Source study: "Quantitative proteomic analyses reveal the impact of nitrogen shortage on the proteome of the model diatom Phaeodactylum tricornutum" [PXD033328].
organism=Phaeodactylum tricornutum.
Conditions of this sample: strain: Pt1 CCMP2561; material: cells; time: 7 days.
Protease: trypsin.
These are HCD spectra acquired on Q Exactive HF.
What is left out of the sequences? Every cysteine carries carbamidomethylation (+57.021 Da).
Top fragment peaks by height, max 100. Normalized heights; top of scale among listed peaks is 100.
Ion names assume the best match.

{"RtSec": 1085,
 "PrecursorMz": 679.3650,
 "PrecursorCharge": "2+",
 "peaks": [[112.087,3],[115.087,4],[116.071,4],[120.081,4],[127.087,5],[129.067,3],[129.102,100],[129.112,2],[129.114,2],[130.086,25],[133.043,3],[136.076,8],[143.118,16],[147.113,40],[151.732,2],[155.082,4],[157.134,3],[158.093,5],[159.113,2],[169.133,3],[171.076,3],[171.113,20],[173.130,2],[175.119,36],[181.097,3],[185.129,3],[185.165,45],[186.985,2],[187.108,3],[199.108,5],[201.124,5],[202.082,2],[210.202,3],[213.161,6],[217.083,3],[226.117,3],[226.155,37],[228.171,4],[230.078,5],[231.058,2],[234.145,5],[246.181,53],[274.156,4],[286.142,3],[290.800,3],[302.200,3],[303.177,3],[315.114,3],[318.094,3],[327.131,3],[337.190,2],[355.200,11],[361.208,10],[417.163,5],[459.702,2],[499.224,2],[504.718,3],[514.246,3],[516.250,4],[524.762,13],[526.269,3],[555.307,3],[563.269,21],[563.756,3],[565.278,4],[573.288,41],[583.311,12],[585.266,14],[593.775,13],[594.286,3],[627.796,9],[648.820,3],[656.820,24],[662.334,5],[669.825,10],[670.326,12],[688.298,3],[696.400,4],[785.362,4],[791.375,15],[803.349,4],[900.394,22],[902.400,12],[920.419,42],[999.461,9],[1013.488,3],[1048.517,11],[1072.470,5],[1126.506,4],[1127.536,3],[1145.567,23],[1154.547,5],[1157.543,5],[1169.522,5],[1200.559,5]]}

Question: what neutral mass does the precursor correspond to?
First m/z − 1.00728, then × 2: 1356.715 Da.

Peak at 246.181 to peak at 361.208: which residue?
They sit 115.027 apart, and that matches aspartate (D) (residue mass 115.027).

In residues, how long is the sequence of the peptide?
Number of residues: 12.

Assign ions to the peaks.
129.102 -> y1-H2O | 130.086 -> y1-NH3 | 147.113 -> y1 | 185.165 -> a2 | 213.161 -> b2 | 228.171 -> y2-H2O | 246.181 -> y2 | 318.094 -> internal SDD | 337.190 -> internal PKE-H2O | 355.200 -> internal PKE | 361.208 -> y3 | 417.163 -> internal VSDD | 516.250 -> y9-NH3^2 | 524.762 -> y9^2 | 563.269 -> y5 | 573.288 -> y10^2 | 583.311 -> internal PKEEV | 662.334 -> y6 | 696.400 -> b6 | 791.375 -> y7 | 902.400 -> y8-H2O | 920.419 -> y8 | 1048.517 -> y9 | 1145.567 -> y10

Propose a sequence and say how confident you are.
VLPKEEVSDDVK
Confidence: secure

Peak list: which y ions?
y1, y2, y3, y5, y6, y7, y8, y9 and y10.